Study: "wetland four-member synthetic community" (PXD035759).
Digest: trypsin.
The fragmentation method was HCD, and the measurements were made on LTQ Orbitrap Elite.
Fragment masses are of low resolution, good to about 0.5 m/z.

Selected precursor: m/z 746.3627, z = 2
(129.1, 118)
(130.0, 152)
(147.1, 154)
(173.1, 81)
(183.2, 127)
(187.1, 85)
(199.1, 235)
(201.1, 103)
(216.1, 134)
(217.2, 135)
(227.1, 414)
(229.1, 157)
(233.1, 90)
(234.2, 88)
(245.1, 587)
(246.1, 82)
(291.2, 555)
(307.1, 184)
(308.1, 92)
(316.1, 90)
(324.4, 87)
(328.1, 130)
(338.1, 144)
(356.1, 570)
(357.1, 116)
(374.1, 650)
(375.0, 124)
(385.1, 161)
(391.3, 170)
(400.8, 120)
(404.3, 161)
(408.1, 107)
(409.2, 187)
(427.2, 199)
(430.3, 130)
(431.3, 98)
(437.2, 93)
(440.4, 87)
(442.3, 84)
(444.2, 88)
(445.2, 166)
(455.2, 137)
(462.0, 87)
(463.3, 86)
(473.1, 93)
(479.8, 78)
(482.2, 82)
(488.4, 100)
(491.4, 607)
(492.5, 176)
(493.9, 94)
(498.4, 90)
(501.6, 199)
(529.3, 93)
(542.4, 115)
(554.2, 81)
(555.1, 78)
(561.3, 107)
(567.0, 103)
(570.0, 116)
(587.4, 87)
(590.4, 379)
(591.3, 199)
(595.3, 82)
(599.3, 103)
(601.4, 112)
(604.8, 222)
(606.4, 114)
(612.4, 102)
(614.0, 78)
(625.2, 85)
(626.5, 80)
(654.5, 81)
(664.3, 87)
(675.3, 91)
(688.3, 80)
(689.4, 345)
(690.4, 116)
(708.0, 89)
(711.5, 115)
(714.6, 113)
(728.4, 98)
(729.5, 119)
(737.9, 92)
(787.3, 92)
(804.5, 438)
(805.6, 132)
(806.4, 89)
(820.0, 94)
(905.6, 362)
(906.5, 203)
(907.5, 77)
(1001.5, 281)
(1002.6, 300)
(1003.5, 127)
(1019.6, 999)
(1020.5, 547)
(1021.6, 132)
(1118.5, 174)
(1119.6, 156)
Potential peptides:
- EDEVNTDVVSIGSK (confident, 99%)
Modified residues: none
Chemical formula: C61H102N16O27
Precursor mass error: +0.5 ppm
Intensity explained: 53%
Bonds covered: 12 of 13
Protein: Transcription elongation factor GreA (greA, B8I5W3)
Residues: 79-92
Taxon: Ruminiclostridium cellulolyticum
Specificity: one end was not made by the enzyme
Order taken from the database: E1-D2
Peak assignments: 129.1 (y1-H2O) | 147.1 (y1) | 217.2 (a2 or y2-NH3) | 227.1 (b2-H2O) | 234.2 (y2) | 245.1 (b2) | 291.2 (y3) | 356.1 (b3-H2O) | 357.1 (b3-H2O isotope) | 374.1 (b3) | 375.0 (b3 isotope) | 404.3 (y4) | 445.2 (a4) | 455.2 (b4-H2O) | 473.1 (b4) | 491.4 (y5) | 492.5 (y5 isotope) | 587.4 (b5) | 590.4 (y6) | 688.3 (b6) | 689.4 (y7) | 690.4 (y7 isotope) | 804.5 (y8) | 805.6 (y8 isotope) | 905.6 (y9) | 906.5 (y9 isotope) | 1001.5 (b9) | 1019.6 (y10) | 1020.5 (y10 isotope) | 1118.5 (y11) | 1119.6 (y11 isotope)